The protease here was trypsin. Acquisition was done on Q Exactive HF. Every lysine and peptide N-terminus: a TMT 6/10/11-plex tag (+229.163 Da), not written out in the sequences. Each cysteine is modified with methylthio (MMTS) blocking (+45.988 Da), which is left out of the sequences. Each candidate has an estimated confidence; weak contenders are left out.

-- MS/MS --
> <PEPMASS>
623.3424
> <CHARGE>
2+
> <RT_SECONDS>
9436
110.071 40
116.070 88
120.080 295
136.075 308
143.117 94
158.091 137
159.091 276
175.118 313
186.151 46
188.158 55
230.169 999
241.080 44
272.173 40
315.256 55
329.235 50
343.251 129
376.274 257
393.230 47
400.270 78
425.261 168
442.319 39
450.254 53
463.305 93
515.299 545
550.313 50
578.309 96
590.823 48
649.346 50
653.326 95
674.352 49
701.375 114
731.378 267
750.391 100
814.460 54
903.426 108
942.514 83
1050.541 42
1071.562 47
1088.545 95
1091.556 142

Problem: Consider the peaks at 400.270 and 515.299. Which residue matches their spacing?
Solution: Subtraction gives 115.029, which matches the residue mass of aspartate (D) (115.027).

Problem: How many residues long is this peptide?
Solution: 8 residues.

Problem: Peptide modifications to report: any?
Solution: No modifications to list.

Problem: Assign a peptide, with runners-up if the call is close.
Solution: IGDWLQER, very high, 99%

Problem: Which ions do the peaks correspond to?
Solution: y1 +R = 175.118, y5 = 731.378, y7 +GD = 903.426, b1 +I = 343.251, b2 +G = 400.270, b3 +D = 515.299, b4 +W = 701.375, b5 +L = 814.460, b6 +Q = 942.514, b7 +E = 1071.562, y1-NH3 = 158.091, a1 = 315.256, imm(W) = 159.091, tag ion = 230.169

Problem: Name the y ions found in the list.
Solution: y1, y5 and y7.

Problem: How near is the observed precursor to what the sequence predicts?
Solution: The calculated m/z comes out at 623.3431, for an error of -1.1 ppm.